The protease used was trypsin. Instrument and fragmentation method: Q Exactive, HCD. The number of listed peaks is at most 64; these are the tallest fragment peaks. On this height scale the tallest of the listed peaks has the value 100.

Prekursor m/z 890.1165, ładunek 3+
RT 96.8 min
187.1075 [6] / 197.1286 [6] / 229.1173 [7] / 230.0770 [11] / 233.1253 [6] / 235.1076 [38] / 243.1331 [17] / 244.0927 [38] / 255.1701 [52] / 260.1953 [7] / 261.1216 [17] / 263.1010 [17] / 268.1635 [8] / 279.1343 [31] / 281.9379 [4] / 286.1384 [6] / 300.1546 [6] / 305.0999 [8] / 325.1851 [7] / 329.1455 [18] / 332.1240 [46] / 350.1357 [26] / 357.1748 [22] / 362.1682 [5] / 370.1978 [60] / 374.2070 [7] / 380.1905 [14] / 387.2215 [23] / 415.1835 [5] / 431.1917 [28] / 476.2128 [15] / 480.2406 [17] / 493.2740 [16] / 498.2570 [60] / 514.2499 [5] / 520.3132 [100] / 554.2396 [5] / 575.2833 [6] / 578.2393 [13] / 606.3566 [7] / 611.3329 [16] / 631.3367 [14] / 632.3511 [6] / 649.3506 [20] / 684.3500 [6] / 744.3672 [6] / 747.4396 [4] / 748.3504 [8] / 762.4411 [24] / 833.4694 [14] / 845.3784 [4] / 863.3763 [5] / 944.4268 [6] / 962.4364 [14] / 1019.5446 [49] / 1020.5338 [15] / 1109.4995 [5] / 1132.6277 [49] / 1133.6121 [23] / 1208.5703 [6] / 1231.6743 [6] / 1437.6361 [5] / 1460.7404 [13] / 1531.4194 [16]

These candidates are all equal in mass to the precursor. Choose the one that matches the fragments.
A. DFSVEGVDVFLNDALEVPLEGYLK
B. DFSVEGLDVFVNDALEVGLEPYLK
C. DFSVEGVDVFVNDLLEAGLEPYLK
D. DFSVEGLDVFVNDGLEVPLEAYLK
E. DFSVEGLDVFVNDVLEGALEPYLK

(E)
b and y ions matched: 8 for A, 16 for B, 10 for C, 13 for D and 19 for E.

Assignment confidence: 99%
Peak labels: 520.3132 -> y4+; 1019.5446 -> y9+; 1132.6277 -> y10+; 332.1240 -> b3-H2O+; 235.1076 -> a2+; 431.1917 -> b4-H2O+; 350.1357 -> b3+; 762.4411 -> y6+; 649.3506 -> y5+; 329.1455 -> internal VND; 263.1010 -> b2+; 243.1331 -> internal LE; 261.1216 -> internal PY; 476.2128 -> internal FVND; 631.3367 -> y5-H2O+; 962.4364 -> b9+; 833.4694 -> y7+; 578.2393 -> b5+; 1460.7404 -> y13+; 230.0770 -> internal ND; 748.3504 -> b7+; 229.1173 -> internal VE; 260.1953 -> y2+; 374.2070 -> internal PYL; 325.1851 -> y5++; 187.1075 -> internal SV; 1231.6743 -> y11+; 233.1253 -> internal PY-CO; 944.4268 -> b9-H2O+; 300.1546 -> internal EGL; 286.1384 -> internal VEG; 1208.5703 -> b11+; 1109.4995 -> b10+; 863.3763 -> b8+; 1437.6361 -> b13+; 362.1682 -> internal DVF; 845.3784 -> b8-H2O+